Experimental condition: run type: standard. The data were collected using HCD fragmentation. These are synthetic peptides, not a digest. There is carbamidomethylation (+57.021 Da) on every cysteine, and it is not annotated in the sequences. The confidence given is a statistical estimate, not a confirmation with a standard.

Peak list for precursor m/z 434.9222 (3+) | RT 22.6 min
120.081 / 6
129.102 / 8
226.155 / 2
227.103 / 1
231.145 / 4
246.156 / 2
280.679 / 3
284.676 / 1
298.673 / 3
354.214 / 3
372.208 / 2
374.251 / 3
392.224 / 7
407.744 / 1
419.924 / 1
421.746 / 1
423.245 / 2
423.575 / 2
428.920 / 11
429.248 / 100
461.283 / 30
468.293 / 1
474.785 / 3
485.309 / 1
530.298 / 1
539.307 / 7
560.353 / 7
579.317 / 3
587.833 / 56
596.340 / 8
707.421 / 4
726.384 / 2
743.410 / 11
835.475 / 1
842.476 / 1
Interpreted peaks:
246.156,y2
374.251,y3
461.283,y4
231.145,y4++
560.353,y5
280.679,y5++
707.421,y6
354.214,y6++
835.475,y7
474.785,y8++
539.307,y9++
587.833,y10++
392.224,y10+++
226.155,b2
596.340,b5
298.673,b5++
743.410,b6
372.208,b6++
842.476,b7
421.746,b7++
530.298,y9-H2O++
579.317,b5-NH3
726.384,b6-NH3
428.920,precursor-H2O+++
429.248,precursor-NH3+++
227.103,int(PE)
120.081,F immonium
Candidate peptides:
1. KPELQFVSKAR (0.99)
Modified residues: none | Calculated monoisotopic mass: 1301.7456 Da | Precursor mass error: -0.6 ppm | Matched intensity: 94% | Bond coverage: 9 of 10 | Observed mass: 1301.745 Da